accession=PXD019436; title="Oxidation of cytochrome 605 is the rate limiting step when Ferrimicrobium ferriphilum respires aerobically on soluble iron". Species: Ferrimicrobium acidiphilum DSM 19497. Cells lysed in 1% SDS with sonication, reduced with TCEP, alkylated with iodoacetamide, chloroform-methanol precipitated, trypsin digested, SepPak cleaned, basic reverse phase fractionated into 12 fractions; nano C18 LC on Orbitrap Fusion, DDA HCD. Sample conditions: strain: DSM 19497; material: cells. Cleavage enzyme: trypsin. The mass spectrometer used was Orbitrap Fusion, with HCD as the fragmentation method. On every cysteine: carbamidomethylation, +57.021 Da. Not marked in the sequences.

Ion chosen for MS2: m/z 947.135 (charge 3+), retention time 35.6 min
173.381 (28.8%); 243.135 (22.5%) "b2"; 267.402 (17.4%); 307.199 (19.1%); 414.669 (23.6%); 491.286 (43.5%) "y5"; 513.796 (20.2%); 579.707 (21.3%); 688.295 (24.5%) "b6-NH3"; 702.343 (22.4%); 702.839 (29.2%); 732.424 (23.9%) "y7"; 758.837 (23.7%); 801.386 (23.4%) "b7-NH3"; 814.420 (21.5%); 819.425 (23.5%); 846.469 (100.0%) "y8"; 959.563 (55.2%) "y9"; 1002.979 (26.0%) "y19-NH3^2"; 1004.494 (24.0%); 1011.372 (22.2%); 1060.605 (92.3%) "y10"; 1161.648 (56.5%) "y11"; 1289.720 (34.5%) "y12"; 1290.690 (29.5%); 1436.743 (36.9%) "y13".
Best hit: IEAYNNLNATNNAM[+15.9949]QTTINQLSSGLK
Assignment confidence: 0.90
Modifications: oxidation on M14
Chemical formula: C118H195N35O44S
Calculated mass: 2838.3818 Da
Protein: Flagellin (hag, A0A0D8FYD3)
Position in protein: 12-37
Specificity: one end was not made by the enzyme
Order not shown by the fragments: I1-E2, A3-A13, Q20-L21, S22-K26